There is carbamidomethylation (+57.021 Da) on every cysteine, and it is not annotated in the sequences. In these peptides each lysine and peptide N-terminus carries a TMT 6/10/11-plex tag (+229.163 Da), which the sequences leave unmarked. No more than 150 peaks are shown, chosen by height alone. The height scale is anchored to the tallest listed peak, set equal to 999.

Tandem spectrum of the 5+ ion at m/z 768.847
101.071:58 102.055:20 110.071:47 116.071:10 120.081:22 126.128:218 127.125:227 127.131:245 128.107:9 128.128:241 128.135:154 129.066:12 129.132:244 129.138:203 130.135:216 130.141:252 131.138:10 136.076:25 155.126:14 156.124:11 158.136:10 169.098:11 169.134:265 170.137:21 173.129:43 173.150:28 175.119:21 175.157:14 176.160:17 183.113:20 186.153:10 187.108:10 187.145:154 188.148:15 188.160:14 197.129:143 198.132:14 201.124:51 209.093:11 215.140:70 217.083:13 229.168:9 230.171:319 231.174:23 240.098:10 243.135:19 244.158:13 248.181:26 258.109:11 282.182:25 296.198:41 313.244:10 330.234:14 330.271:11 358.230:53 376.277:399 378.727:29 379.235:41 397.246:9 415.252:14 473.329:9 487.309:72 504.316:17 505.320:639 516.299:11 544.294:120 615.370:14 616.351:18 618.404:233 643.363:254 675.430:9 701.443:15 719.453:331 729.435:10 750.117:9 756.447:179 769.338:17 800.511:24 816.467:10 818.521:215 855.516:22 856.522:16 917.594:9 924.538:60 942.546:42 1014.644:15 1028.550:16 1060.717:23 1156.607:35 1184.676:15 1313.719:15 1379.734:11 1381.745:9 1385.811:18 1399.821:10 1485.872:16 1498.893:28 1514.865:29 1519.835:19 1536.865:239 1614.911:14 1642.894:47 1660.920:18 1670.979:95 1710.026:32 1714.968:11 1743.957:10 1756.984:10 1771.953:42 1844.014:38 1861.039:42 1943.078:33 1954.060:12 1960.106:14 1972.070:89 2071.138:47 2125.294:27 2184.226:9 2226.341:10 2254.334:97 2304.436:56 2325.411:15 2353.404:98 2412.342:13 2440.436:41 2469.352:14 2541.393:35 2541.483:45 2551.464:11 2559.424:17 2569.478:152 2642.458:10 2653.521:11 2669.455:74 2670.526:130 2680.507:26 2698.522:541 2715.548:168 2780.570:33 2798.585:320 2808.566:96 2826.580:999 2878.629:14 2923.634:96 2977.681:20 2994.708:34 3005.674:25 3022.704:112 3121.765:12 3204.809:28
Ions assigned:
| m/z | ion |
|---|---|
| 101.071 | immonium Q |
| 102.055 | immonium E |
| 126.128 | reporter ion |
| 127.125 | reporter ion |
| 127.131 | reporter ion |
| 128.128 | reporter ion |
| 128.135 | reporter ion |
| 129.132 | reporter ion |
| 129.138 | reporter ion |
| 130.135 | reporter ion |
| 130.141 | reporter ion |
| 131.138 | reporter ion |
| 169.098 | internal VS-H2O |
| 169.134 | internal PV-CO |
| 170.137 | internal PV-CO isotope |
| 173.129 | internal SI-CO |
| 183.113 | internal SI-H2O |
| 187.108 | internal VS |
| 187.145 | internal TL-CO |
| 188.148 | internal TL-CO isotope |
| 197.129 | internal PV |
| 198.132 | internal PV isotope |
| 201.124 | internal SI |
| 215.140 | internal TL |
| 217.083 | internal SE |
| 230.171 | cleaved tag |
| 231.174 | cleaved tag isotope |
| 240.098 | internal EQ-H2O |
| 243.135 | internal IE |
| 244.158 | y2-H2O++ |
| 258.109 | internal EQ |
| 296.198 | internal PVV |
| 330.234 | a1 |
| 358.230 | b1 |
| 376.277 | y1 |
| 397.246 | b2-H2O |
| 415.252 | b2 |
| 487.309 | y2-H2O |
| 505.320 | y2 |
| 516.299 | a3 |
| 544.294 | b3 |
| 615.370 | a4 |
| 616.351 | internal EEK |
| 618.404 | y3 |
| 643.363 | b4 |
| 701.443 | y4-H2O |
| 719.453 | y4 |
| 729.435 | internal IEEK |
| 756.447 | b5 |
| 800.511 | y5-H2O |
| 818.521 | y5 |
| 855.516 | b6 |
| 856.522 | b6 isotope |
| 917.594 | y6 |
| 924.538 | b7-H2O |
| 942.546 | b7 |
| 1014.644 | y7 |
| 1184.676 | b9 |
| 1313.719 | b10 |
| 1670.979 | b11 |
| 2125.294 | b13 |
| 2226.341 | a14 |
| 2254.334 | b14 |
| 2325.411 | a15 |
| 2353.404 | b15 |
| 2440.436 | b16 |
| 2541.483 | a17 |
| 2551.464 | b17-H2O |
| 2569.478 | b17 |
| 2670.526 | a18 |
| 2680.507 | b18-H2O |
| 2698.522 | b18 |
| 2798.585 | a19 |
| 2808.566 | b19-H2O |
| 2826.580 | b19 |
| 2923.634 | b20 |
| 2994.708 | a21 |
| 3005.674 | b21-NH3 |
| 3022.704 | b21 |
| 3121.765 | b22 |
| 3204.809 | b23-H2O |
Candidate sequences:
* QGEVIVSIEEKPKEVSEEQPVVTLEK: confident, 99%
PTMs: only the fixed ones
Chemical formula: C160[13C]16H295N35[15N]4O54
Matched intensity: 83%
Cleavages seen: 23 of 25
From protein: Nuclear autoantigenic sperm protein (NASP, P49321)
Organism: Homo sapiens
Order not shown by the fragments: I8-E9, P12-K13

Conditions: Derived from Homo sapiens. Digestion protease: trypsin. Run on Q Exactive HF-X. Note that fragments of known charge are reported as if singly charged.